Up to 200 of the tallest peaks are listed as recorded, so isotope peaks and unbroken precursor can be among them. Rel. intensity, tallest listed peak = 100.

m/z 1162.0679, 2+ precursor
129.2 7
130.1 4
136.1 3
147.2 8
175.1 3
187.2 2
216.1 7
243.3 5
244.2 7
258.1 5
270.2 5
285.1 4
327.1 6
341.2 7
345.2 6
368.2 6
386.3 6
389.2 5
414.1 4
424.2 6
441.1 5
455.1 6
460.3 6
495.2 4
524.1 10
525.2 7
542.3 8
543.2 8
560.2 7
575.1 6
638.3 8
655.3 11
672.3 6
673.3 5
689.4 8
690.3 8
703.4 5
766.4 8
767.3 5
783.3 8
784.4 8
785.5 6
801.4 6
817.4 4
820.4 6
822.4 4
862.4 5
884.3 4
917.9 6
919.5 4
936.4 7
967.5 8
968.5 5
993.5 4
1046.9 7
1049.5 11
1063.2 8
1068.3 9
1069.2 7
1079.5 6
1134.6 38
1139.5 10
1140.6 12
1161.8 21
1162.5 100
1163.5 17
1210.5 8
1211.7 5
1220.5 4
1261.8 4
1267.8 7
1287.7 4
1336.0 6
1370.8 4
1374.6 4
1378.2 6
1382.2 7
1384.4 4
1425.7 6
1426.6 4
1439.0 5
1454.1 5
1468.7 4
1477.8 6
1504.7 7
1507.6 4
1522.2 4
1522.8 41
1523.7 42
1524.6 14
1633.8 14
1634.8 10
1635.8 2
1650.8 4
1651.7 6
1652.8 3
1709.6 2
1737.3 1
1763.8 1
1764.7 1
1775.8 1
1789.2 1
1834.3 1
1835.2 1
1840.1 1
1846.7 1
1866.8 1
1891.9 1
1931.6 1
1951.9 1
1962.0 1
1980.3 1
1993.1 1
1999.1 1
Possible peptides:
1) SSIGNTIQPSQAATFMNDAIEK [secure]
Formula: C98H159N27O36S; Error: +2.2 ppm; Matched intensity: 33%; Cleavages seen: 13 of 21; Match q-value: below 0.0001
Fragment matches:
| m/z | ion |
|---|---|
| 147.2 | y1 |
| 175.1 | b2 |
| 258.1 | y2-H2O |
| 270.2 | b3-H2O |
| 327.1 | b4-H2O |
| 345.2 | b4 |
| 389.2 | y3 |
| 441.1 | b5-H2O |
| 460.3 | y4 |
| 542.3 | b6-H2O |
| 543.2 | b6-NH3 |
| 560.2 | b6 |
| 655.3 | b7-H2O |
| 672.3 | y6-NH3 |
| 673.3 | b7 |
| 689.4 | y6 |
| 783.3 | b8-H2O |
| 784.4 | b8-NH3 |
| 801.4 | b8 |
| 820.4 | y7 |
| 1139.5 | y10 |
| 1210.5 | y11 |
| 1211.7 | y11 isotope |
| 1425.7 | y13 |
| 1426.6 | y13 isotope |
| 1504.7 | y14-H2O |
| 1522.8 | y14 |
| 1523.7 | y14 isotope |
| 1633.8 | y15-NH3 |
| 1650.8 | y15 |
| 1763.8 | y16 |
| 1764.7 | y16 isotope |

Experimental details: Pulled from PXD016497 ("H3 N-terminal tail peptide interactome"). Sample organism: Xenopus laevis. Sample conditions: material: egg extract; extract: biotinylated H3.3 N-terminal tail peptide pull-down, streptavidin beads. Digestion: trypsin. Fragmentation: HCD; instrument: Orbitrap Fusion. Expect fragment mass errors of up to 0.5 m/z.